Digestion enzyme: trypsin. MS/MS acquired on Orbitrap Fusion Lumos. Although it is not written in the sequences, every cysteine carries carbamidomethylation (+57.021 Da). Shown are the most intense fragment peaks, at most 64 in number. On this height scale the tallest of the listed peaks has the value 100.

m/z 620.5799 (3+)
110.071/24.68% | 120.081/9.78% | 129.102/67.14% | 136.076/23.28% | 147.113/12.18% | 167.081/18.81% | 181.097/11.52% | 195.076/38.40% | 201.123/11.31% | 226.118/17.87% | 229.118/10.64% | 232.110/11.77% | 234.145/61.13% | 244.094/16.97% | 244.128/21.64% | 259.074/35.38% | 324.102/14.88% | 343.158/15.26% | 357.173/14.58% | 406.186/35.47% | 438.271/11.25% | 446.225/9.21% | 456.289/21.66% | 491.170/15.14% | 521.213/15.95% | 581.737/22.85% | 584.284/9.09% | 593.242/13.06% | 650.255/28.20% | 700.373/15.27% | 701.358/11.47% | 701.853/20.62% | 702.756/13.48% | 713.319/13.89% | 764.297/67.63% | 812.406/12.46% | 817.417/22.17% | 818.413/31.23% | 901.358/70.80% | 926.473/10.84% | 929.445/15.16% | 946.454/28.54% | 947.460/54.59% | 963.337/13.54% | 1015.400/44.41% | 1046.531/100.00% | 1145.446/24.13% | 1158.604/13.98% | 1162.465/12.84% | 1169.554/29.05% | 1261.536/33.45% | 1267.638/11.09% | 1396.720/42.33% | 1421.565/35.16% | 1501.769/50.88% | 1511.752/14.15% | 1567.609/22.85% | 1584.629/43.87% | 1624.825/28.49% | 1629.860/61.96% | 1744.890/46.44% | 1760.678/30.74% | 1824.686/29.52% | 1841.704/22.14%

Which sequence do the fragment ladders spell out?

Precursor m/z 620.5799, charge 3+, neutral mass 1858.718 Da.

Starting from water plus a proton (19.018), the y series reads from the C-terminus:
y? 406.186: +387.168 = an unassigned stretch
y? 521.213: +115.027 = D
y? 650.255: +129.042 = E
y? 764.297: +114.042 = N
y? 901.358: +137.061 = H
y? 1015.400: +114.042 = N
y? 1162.465: +147.065 = F
y? 1261.536: +99.071 = V
y? 1421.565: +160.029 = C(+57.02)
y? 1584.629: +163.064 = Y
Step from the final y ion to the whole peptide (MH+): 275.10 = maybe M(+15.99) + Q; order not shown

These singly charged ions give only part of the sequence: (275.10 Da)YCVFNHNED(387.168 Da).

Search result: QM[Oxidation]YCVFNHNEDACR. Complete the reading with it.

QM[Oxidation] weighs 275.094, for the gap of 275.10.
AC[Carbamidomethyl]R weighs 387.169, for the gap of 387.168.
Whole peptide: calculated 1858.719 Da, measured 1858.718.

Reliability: 99%
What each peak is: [(110.071, "Imm-H"), (120.081, "Imm-F"), (136.076, "Imm-Y"), (259.074, "b2-NH3"), (406.186, "y3"), (521.213, "y4"), (581.737, "y9^2"), (650.255, "y5"), (764.297, "y6"), (901.358, "y7"), (1015.400, "y8"), (1145.446, "y9-NH3"), (1162.465, "y9"), (1261.536, "y10"), (1421.565, "y11"), (1567.609, "y12-NH3"), (1584.629, "y12")]